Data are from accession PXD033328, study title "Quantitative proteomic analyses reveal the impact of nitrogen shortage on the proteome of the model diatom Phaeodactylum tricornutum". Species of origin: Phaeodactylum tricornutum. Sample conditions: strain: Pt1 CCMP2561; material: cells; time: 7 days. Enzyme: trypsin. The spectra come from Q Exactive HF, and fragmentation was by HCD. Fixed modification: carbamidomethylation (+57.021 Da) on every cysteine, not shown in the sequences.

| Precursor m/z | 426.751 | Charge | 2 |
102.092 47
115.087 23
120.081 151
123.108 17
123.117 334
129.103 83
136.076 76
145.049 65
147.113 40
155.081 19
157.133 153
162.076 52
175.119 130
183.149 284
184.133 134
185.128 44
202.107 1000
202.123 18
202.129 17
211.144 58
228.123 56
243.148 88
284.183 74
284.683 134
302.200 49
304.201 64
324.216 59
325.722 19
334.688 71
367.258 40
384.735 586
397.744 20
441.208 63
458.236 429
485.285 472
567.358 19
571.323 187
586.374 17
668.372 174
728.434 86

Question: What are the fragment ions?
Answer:
- 175.119: y1 +R
- 458.236: y4 +GPE
- 571.323: y5 +I
- 668.372: y6 +P
- 334.688: y6^2+
- 185.128: b2 +AL
- 441.208: y4-NH3
- 157.133: a2

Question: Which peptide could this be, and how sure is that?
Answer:
- ALPIGPER - 98%

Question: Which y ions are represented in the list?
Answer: y1, y4, y5 and y6.

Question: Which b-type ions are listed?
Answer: b2.

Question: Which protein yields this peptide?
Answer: Uncharacterized protein (PTTT1_LOCUS34342, A0A8J9TRV5), residues 615 to 622.

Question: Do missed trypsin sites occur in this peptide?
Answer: It has none.